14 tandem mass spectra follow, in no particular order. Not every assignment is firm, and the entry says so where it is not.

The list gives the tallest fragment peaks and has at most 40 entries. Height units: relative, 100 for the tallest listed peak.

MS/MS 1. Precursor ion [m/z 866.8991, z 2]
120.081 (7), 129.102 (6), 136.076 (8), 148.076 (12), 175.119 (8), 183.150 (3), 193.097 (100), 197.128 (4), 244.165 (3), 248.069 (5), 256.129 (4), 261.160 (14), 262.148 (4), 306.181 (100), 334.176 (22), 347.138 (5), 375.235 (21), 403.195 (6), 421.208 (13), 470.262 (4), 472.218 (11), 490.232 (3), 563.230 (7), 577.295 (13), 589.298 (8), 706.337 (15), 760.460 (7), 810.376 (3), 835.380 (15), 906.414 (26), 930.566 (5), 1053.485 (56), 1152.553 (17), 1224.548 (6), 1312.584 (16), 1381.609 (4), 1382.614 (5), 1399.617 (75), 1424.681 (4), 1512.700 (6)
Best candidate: (cam)-YISC(cam)VFAEESDLSR
Posterior probability: 80%
Precursor neutral mass: 1731.784 Da
Annotated peaks: 193.097 = a1, 306.181 = a2, 1399.617 = y12, 1053.485 = y9, 906.414 = y8, 334.176 = b2, 375.235 = y3, 1152.553 = y10, 1312.584 = y11, 835.380 = y7, 706.337 = y6, 577.295 = y5, 421.208 = b3, 175.119 = y1, 136.076 = imm Y, 563.230 = b4-H2O, 120.081 = imm F, 403.195 = b3-H2O, 1512.700 = y13, 248.069 = internal SC(cam), 347.138 = internal SC(cam)V, 1382.614 = y12-H2O iso1, 1381.609 = y12-H2O, 262.148 = y2

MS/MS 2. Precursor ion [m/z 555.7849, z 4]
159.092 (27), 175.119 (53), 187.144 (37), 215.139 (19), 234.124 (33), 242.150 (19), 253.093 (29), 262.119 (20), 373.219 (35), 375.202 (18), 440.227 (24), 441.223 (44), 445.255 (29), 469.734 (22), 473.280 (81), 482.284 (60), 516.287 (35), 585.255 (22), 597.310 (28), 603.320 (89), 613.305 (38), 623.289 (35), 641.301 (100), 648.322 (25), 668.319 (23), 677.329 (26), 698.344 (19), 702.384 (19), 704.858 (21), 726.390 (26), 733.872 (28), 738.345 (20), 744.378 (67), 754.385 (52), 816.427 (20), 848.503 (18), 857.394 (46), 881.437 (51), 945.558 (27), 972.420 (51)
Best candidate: (cam)-RPENSLLEETLHFDHAVR
Posterior probability: 70%
Also possible: RPE(cam)NSLLEETLHFDHAVR, 5%
The fragments leave the site open.
Precursor neutral mass: 2219.110 Da
Annotated peaks (top candidate): 641.301 = b5, 744.378 = y6, 482.284 = y4, 175.119 = y1, 754.385 = b6, 881.437 = y7, 441.223 = y7^2, 613.305 = a5, 187.144 = internal TL-CO, 623.289 = b5-H2O, 253.093 = internal DH, 597.310 = y5, 733.872 = y12^2, 726.390 = a6, 677.329 = y11^2, 440.227 = b3, 668.319 = y11-H2O^2, 215.139 = internal TL

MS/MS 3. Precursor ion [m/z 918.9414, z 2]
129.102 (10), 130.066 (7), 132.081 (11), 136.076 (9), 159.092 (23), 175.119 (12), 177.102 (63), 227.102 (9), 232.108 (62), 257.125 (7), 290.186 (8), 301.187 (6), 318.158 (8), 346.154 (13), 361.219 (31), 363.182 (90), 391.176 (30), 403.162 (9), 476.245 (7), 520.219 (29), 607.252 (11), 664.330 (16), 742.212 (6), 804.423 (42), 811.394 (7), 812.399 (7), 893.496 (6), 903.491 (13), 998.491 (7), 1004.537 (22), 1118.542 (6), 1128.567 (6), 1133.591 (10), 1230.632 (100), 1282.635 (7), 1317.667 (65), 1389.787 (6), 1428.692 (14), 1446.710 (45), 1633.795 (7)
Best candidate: (cam)-FWESPETVSQLDSVR
Posterior probability: 65%
Precursor neutral mass: 1835.868 Da
Annotated peaks: 1230.632 = y11, 363.182 = a2, 1317.667 = y12, 177.102 = a1, 1446.710 = y13, 804.423 = y7, 361.219 = y3, 391.176 = b2, 520.219 = b3, 159.092 = imm W, 1004.537 = y9, 1428.692 = y13-H2O, 903.491 = y8, 175.119 = y1, 607.252 = b4, 403.162 = internal WES, 227.102 = internal PE, 476.245 = y4

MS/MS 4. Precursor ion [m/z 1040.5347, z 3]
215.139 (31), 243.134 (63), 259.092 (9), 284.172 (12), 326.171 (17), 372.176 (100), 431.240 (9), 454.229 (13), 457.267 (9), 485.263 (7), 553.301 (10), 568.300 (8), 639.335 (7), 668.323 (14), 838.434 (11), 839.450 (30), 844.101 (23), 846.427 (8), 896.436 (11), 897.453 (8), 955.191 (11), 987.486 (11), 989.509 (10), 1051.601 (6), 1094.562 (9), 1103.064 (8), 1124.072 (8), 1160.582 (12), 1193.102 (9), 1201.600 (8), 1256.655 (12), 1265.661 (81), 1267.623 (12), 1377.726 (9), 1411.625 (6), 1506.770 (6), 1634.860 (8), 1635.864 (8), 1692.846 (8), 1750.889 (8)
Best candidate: no confident match
Precursor neutral mass: 3118.582 Da

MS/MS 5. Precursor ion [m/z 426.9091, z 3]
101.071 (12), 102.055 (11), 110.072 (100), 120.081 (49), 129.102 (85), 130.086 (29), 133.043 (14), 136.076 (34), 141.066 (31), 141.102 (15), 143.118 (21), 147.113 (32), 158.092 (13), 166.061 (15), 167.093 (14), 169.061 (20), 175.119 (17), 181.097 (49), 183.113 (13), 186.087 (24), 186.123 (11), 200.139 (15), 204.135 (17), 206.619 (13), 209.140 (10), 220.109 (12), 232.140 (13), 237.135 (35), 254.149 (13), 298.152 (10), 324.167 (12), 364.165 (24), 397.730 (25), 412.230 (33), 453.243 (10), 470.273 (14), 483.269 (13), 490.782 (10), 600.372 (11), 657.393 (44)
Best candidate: ANISVHPDK(cam)LK
Posterior probability: 40%
Also possible: ANISVHPD(cam)KLK, 20%; ANISVH(cam)PDKLK, 10%
The fragments leave the site open.
Precursor neutral mass: 1277.705 Da
Annotated peaks (top candidate): 110.072 = imm H, 129.102 = y1-H2O, 657.393 = y5, 147.113 = y1, 130.086 = y1-NH3, 397.730 = y6^2, 186.087 = b2, 169.061 = b2-NH3, 158.092 = a2, 324.167 = internal SVH, 490.782 = y8^2

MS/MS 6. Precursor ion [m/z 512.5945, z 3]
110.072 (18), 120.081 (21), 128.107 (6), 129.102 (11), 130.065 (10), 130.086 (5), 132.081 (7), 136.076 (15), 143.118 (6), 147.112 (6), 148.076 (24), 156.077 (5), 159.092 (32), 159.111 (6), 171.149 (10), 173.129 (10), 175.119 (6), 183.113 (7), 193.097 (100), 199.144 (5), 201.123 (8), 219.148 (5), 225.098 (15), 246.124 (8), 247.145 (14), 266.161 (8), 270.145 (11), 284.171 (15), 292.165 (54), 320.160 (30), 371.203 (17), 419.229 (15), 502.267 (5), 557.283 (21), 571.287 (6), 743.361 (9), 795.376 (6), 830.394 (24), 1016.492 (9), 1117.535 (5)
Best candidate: (cam)-YVVTSVSWWSHK
Posterior probability: 70%
Precursor neutral mass: 1534.762 Da
Annotated peaks: 193.097 = a1, 292.165 = a2, 159.092 = imm W, 320.160 = b2, 830.394 = y6, 557.283 = y4, 110.072 = imm H, 371.203 = y3, 284.171 = y2, 225.098 = internal SH, 419.229 = b3, 136.076 = imm Y, 129.102 = y1-H2O, 173.129 = internal VT-CO, 171.149 = internal VV-CO, 1016.492 = y8, 743.361 = y5, 266.161 = y2-H2O, 201.123 = internal VT, 183.113 = internal VT-H2O, 147.112 = y1, 1117.535 = y9, 502.267 = b4-H2O, 130.086 = y1-NH3, 199.144 = internal VV

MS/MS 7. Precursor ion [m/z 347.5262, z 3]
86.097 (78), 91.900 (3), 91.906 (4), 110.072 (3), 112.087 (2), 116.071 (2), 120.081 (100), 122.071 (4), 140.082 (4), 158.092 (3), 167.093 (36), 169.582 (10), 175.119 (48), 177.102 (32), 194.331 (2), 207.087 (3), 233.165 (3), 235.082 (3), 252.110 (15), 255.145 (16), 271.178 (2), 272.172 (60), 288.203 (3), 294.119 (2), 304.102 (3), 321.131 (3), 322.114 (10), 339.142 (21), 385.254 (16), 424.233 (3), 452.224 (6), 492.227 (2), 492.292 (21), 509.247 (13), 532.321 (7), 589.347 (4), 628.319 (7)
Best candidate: (cam)-HGSLGFLPR
Posterior probability: 55%
Also possible: H(cam)GSLGFLPR, 20%
The fragments leave the site open.
Precursor neutral mass: 1039.557 Da
Annotated peaks (top candidate): 120.081 = imm F, 86.097 = imm L/I, 272.172 = y2, 175.119 = y1, 167.093 = a1, 339.142 = b3, 255.145 = y2-NH3, 385.254 = y3, 252.110 = b2, 509.247 = b5, 532.321 = y4, 452.224 = b4, 589.347 = y5, 424.233 = a4, 321.131 = b3-H2O, 110.072 = imm H, 158.092 = y1-NH3, 112.087 = imm R-NH3

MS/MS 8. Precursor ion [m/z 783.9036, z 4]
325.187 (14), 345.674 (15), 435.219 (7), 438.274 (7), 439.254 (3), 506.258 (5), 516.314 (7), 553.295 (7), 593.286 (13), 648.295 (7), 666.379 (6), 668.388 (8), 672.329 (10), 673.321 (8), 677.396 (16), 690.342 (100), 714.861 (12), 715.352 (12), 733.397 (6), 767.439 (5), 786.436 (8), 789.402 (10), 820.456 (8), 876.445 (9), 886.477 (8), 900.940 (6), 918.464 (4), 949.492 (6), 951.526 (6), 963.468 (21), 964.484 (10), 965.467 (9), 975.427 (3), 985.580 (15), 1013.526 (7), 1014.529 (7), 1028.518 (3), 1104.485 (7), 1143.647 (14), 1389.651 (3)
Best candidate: NPLLDLTALEDKPLDEGYGISSVPSASNSK via the M+2 peak
Posterior probability: 90%
Precursor neutral mass: 3131.585 Da (M+2 peak)
Annotated peaks: 690.342 = y7, 963.468 = y10, 345.674 = y7^2, 325.187 = b3, 593.286 = y6, 789.402 = y8, 672.329 = y7-H2O, 876.445 = y9, 820.456 = b8-H2O, 673.321 = y7-NH3, 435.219 = y4, 438.274 = b4, 553.295 = b5, 666.379 = b6, 506.258 = y5, 767.439 = b7, 439.254 = internal PLLD

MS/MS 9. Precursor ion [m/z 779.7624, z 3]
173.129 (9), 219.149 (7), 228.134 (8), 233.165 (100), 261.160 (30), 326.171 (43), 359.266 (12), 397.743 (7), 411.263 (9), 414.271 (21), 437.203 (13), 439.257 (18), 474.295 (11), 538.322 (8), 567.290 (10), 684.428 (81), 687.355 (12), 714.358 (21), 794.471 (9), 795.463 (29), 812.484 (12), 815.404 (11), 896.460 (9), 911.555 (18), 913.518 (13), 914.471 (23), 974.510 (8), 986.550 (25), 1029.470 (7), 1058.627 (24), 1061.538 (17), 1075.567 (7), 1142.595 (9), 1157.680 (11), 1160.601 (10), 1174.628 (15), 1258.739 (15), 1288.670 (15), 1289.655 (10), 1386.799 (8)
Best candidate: no confident match
Precursor neutral mass: 2336.265 Da

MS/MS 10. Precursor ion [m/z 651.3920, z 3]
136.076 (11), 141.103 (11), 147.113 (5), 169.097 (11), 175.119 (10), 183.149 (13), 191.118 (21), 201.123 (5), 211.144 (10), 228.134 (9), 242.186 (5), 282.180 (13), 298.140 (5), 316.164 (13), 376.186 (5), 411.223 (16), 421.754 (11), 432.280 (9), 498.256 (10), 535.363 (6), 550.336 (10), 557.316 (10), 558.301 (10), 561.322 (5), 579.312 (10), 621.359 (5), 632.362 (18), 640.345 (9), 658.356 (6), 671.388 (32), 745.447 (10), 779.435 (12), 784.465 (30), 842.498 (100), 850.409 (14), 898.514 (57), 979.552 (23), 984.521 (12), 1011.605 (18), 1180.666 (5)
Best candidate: (cam)-KPFGAILNLVPLAESVVK
Posterior probability: 40%
Also possible: K(cam)PFGAILNLVPLAESVVK, 30%
The fragments leave the site open.
Precursor neutral mass: 1951.154 Da
Annotated peaks (top candidate): 842.498 = y8, 898.514 = b8, 671.388 = b6, 784.465 = b7, 1011.605 = b9, 632.362 = y6, 411.223 = internal PLAE, 282.180 = internal PLA, 183.149 = internal PL-CO, 421.754 = y8^2, 498.256 = internal PLAES, 745.447 = y7, 558.301 = b5, 211.144 = internal PL, 432.280 = y4, 228.134 = internal LN, 561.322 = y5, 147.113 = y1

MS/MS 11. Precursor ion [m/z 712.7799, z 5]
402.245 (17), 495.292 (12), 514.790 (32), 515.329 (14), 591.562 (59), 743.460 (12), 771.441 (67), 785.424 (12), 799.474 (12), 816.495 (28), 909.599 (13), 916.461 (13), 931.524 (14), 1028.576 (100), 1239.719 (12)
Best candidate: LPAGGVLYPPPSFLYSPAFC(cam)PSPLPDTSLLQVR via the M+3 peak
Posterior probability: 60%
Precursor neutral mass: 3558.863 Da (M+3 peak)
Annotated peaks: 1028.576 = y9, 771.441 = b8, 514.790 = y9^2, 816.495 = y7, 402.245 = y3, 931.524 = y8, 515.329 = y4, 799.474 = y7-NH3, 495.292 = b6

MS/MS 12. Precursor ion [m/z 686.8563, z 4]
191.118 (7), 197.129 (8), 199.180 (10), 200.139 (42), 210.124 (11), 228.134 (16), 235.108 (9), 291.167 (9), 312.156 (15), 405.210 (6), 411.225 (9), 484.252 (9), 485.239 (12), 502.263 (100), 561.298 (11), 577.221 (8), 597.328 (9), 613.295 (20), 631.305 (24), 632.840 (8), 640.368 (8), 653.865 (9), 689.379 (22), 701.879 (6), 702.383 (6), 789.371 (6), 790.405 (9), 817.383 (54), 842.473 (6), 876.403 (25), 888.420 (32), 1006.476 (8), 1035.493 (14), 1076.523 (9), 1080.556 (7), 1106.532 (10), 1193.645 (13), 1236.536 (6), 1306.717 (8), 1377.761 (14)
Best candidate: QVPVDVVEMK(cam)ETIIAFAWEPNGSK
Posterior probability: 10%
Also possible: QVPVDVVEM(cam)KETIIAFAWEPNGSK, 5%; QVPVD(cam)VVEMKETIIAFAWEPNGSK, 5%
The fragments leave the site open.
Precursor neutral mass: 2743.396 Da
Annotated peaks (top candidate): 502.263 = y5, 817.383 = y7, 200.139 = a2, 888.420 = y8, 631.305 = y6, 613.295 = y6-H2O, 228.134 = b2, 312.156 = internal PVD, 1035.493 = y9, 485.239 = y5-NH3, 210.124 = b2-H2O, 1106.532 = y10, 484.252 = y5-H2O, 291.167 = y3, 411.225 = internal VPVD, 197.129 = internal VP, 405.210 = y4

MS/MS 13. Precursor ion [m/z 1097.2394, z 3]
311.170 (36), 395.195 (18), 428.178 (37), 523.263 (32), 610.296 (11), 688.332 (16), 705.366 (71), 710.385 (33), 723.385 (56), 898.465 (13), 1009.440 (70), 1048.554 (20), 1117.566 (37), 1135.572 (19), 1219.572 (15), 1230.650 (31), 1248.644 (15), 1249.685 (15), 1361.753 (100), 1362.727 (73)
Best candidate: (cam)-SHIQSLPDLSLLPNVTGGLAPLPSAGDLFSTD
Posterior probability: 40%
Precursor neutral mass: 3288.696 Da
Annotated peaks: 1361.753 = b12, 705.366 = b6-H2O, 1009.440 = y10, 723.385 = b6, 1117.566 = b10-H2O, 428.178 = internal PSAGD, 311.170 = internal PNV, 523.263 = b4, 1230.650 = b11-H2O, 1048.554 = b9, 1135.572 = b10, 1248.644 = b11, 1219.572 = y12, 610.296 = b5

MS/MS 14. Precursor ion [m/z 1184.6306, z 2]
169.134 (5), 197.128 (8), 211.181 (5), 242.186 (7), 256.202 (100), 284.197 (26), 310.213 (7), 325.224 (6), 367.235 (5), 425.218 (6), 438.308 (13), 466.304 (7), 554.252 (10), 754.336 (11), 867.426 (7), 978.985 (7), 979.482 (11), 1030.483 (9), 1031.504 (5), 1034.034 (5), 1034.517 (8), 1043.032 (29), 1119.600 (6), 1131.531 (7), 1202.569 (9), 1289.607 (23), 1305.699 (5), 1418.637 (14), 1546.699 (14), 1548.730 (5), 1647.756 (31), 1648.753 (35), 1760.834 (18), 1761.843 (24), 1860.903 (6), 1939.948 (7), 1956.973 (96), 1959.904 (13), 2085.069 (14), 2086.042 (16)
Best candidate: (cam)-IIKPVLTQESATYIAEEYSR
Posterior probability: 70%
Precursor neutral mass: 2367.247 Da
Annotated peaks: 256.202 = a2, 1956.973 = y17, 1648.753 = y14 iso1, 1647.756 = y14, 1043.032 = y18^2, 284.197 = b2, 1761.843 = y15 iso1, 1289.607 = y11, 1760.834 = y15, 1546.699 = y13, 1418.637 = y12, 2085.069 = y18, 438.308 = internal IKPV, 754.336 = y6, 979.482 = y17^2 iso1, 554.252 = y4, 1030.483 = y8, 1202.569 = y10, 1034.517 = y18-NH3^2, 197.128 = internal PV, 1131.531 = y9, 867.426 = y7, 242.186 = internal IK, 310.213 = internal PVL, 978.985 = y17^2, 1939.948 = y17-NH3, 425.218 = y3, 325.224 = internal KPV, 1034.034 = y18-H2O^2, 169.134 = internal PV-CO

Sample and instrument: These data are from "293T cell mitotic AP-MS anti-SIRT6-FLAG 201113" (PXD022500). The sample under study is from Homo sapiens. Sample details: strain: HEK293T; material: cells; treatment: paclitaxel (mitotic arrest); time: mitosis; medium: DMEM with 10% fetal bovine serum; extract: anti-FLAG immunoprecipitation, in-gel digest. Digest: trypsin. Run on Q Exactive HF, fragmented with HCD.